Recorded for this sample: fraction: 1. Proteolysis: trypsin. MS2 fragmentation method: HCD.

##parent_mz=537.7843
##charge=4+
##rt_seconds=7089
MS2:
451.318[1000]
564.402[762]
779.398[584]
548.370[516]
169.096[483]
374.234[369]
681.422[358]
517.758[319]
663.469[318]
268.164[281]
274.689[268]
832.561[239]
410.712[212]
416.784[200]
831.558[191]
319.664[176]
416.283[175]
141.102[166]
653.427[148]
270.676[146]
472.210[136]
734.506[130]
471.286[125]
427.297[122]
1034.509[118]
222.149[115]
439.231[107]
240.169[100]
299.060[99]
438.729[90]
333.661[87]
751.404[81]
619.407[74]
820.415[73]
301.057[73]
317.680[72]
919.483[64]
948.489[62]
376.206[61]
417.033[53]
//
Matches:
1) (tmtpro)-IS(ph)M(ox)ADVDLNVAAPK(tmtpro): more likely than not
Peak assignments:
274.689: y2^2+
451.318: y1
548.370: y2
619.407: y3
820.415: b5-98
919.483: b6-98
1034.509: b7-98